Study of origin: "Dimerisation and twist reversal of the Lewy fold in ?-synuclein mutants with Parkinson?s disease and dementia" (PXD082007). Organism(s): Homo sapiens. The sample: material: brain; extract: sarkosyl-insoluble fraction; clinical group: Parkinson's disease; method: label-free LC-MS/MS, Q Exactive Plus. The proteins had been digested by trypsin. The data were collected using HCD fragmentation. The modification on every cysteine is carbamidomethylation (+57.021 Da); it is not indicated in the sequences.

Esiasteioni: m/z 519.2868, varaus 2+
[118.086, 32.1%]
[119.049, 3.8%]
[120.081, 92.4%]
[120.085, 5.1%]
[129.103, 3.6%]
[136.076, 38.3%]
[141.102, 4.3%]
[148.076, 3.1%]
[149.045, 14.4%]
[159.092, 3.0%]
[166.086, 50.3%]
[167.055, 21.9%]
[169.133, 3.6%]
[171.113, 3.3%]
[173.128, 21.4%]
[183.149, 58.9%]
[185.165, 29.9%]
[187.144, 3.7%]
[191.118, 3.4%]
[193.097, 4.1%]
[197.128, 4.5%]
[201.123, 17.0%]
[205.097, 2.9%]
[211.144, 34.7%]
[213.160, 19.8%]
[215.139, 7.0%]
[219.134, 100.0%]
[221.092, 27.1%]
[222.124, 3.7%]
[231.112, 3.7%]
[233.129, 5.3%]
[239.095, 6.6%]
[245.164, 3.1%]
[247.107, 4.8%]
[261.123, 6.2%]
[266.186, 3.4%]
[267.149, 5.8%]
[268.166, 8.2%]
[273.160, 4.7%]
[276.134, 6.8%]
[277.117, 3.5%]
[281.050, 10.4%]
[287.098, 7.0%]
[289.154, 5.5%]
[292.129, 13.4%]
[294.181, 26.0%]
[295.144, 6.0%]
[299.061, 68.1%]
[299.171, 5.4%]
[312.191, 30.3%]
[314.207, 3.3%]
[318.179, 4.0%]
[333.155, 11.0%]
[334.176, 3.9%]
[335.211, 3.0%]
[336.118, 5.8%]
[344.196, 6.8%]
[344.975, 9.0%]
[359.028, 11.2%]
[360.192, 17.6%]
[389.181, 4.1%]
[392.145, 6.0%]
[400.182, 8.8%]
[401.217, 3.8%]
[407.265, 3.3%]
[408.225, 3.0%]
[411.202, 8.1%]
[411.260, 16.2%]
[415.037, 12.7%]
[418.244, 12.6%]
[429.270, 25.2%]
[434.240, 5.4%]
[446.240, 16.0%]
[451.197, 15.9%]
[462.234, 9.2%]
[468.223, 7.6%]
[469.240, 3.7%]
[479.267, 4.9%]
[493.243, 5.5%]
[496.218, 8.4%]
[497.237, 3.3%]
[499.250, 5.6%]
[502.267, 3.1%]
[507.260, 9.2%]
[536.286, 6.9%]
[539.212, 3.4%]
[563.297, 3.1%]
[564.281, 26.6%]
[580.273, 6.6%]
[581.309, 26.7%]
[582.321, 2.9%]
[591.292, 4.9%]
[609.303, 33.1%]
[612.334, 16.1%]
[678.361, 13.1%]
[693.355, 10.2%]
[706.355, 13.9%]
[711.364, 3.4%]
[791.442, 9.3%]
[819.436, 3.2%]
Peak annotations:
m/z 118.09: y1
m/z 219.13: y2
m/z 429.27: y4
m/z 221.09: b2
m/z 292.13: b3
m/z 496.22: b5
m/z 609.30: b6
m/z 706.36: b7
m/z 819.44: b8
m/z 201.12: y2-18
m/z 314.21: y3-18
m/z 411.26: y4-18
m/z 591.29: b6-18
m/z 193.10: a2
m/z 468.22: a5
m/z 581.31: a6
m/z 678.36: a7
m/z 791.44: a8
m/z 268.17: GLP internal
m/z 276.13: GAF internal
m/z 294.18: PIT-18 internal
m/z 312.19: PIT internal
m/z 318.18: FGL internal
m/z 333.16: GAFG internal
m/z 120.08: immonium F
m/z 136.08: immonium Y
Leading candidate: YGAFGLPITV (very high)
Modifications: none
Molecular formula: C51H76N10O13
Precursor mass error: -0.3 ppm
Bonds covered: 7 of 9
Protein match: Glutathione S-transferase kappa 1 (GSTK1, Q9Y2Q3)
Taxon: Homo sapiens
Observed mass: 1036.559 Da
Cleavage: one end was not made by the enzyme
Residues whose order the peaks leave open: Y1-G2, F4-G5